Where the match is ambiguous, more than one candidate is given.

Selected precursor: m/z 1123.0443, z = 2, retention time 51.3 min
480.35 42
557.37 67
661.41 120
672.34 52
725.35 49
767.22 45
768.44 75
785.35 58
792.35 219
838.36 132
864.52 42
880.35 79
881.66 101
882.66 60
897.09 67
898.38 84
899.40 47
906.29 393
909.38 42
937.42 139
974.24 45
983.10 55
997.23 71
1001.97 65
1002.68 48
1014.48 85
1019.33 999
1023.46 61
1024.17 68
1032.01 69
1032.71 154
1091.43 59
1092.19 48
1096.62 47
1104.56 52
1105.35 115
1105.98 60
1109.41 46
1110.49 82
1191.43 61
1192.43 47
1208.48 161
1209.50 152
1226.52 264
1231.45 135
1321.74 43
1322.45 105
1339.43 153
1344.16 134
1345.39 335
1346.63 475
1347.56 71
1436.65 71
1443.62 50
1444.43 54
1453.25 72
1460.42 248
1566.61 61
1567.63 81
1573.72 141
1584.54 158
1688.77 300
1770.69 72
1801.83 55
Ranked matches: {"LTDNIDLNDLVLNMGEGHVY": "99%"}
Chemical formula: C97H153N25O34S | Monoisotopic mass: 2244.0732 Da | Precursor mass error: +0.4 ppm | Explained intensity: 68% | Backbone bonds with an ion: 12 of 19 | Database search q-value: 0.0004 | Taxon: Anaerotignum neopropionicum | Cleavage: one end was not made by the enzyme
Labelled peaks:
m/z 557.37: b(5)
m/z 661.41: y(6)
m/z 672.34: b(6)
m/z 767.22: b(7)-H2O
m/z 768.44: b(7)-NH3
m/z 785.35: b(7)
m/z 792.35: y(7)
m/z 906.29: y(8)
m/z 997.23: b(9)-NH3
m/z 1014.48: b(9)
m/z 1019.33: y(9)
m/z 1032.71: b(19) 2+
m/z 1109.41: b(10)-H2O
m/z 1110.49: b(10)-NH3
m/z 1208.48: b(11)-H2O
m/z 1226.52: b(11)
m/z 1231.45: y(11)
m/z 1321.74: b(12)-H2O
m/z 1322.45: b(12)-NH3
m/z 1339.43: b(12)
m/z 1346.63: y(12)
m/z 1347.56: y(12) M+1
m/z 1436.65: b(13)-NH3
m/z 1443.62: y(13)-NH3
m/z 1444.43: y(13)-NH3 M+1
m/z 1460.42: y(13)
m/z 1566.61: b(14)-H2O
m/z 1567.63: b(14)-NH3
m/z 1573.72: y(14)
m/z 1584.54: b(14)
m/z 1688.77: y(15)
m/z 1770.69: b(16)
m/z 1801.83: y(16)

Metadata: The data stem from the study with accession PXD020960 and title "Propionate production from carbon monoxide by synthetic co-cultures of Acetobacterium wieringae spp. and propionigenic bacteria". Species listed for the study: Acetobacterium wieringae and Anaerotignum neopropionicum DSM 3847. Cell pellets lysed in SDS buffer with sonication; 60 µg protein run shortly on SDS-PAGE, lane cut into four slices, reduced, alkylated, in-gel trypsin digested, C18 cleanup; nanoLC C18 reversed phase, LTQ-Orbitrap XL positive mode, data-dependent CID MS/MS, label-free quantitation. Experimental condition: strain: Acetobacterium wieringae strain JM + Anaerotignum neopropionicum DSM 3847; material: cell pellet; treatment: carbon monoxide with 20 mM acetate; medium: basal medium with 1 mM formate, 0.1 g/L yeast extract, 20 mM acetate, CO/N2/CO2 (50:30:20) headspace; time: day 15; extract: SDS lysate, in-gel trypsin digest; fraction: gel slice 1. The peptides come from proteins digested with trypsin. Tandem mass spectra were obtained by CID. Fragment tolerance: 0.5 m/z.